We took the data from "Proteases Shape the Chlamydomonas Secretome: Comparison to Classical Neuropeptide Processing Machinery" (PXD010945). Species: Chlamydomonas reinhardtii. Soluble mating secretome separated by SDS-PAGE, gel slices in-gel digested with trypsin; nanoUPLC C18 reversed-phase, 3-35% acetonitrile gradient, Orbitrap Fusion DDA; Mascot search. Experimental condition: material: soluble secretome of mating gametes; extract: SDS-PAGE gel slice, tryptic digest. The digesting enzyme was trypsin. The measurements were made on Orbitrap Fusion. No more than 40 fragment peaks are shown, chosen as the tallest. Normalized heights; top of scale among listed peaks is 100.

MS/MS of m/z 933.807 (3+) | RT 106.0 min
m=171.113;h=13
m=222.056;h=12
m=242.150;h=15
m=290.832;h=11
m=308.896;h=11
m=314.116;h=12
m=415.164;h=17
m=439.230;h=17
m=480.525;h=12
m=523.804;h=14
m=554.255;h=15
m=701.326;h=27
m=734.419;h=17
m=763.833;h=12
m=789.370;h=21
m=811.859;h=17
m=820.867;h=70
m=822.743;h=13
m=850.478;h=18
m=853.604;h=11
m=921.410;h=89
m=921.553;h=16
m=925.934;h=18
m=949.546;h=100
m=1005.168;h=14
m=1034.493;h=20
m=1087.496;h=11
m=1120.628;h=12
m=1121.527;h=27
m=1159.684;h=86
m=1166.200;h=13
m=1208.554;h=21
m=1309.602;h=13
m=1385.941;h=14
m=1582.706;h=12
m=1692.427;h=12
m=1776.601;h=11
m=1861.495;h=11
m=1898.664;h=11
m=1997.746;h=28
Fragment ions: 171.113 is b_2, 242.150 is b_3, 439.230 is y_3, 523.804 is b_11^2, 554.255 is y_4, 701.326 is y_5, 763.833 is y_13-NH3^2, 811.859 is y_14-H2O^2, 820.867 is y_14^2, 850.478 is b_9, 921.410 is y_7, 921.553 is a_10, 925.934 is y_16^2, 949.546 is b_10, 1034.493 is y_8, 1121.527 is y_9, 1159.684 is b_12, 1208.554 is y_10, 1309.602 is y_11
Peptide call: VAALSITHGVPIPSM(+15.99)TSSLGYFDTYR
Estimated probability: 0.99
Other candidates: nothing close
Mods: oxidation on M15 | Calculated monoisotopic mass: 2798.3949 Da | Share of listed intensity explained: 68% | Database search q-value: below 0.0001 | Observed mass: 2798.399 Da | Order not shown by the fragments: V1-A2, L4-G9, P13-M15, G20-Y21, T24-R26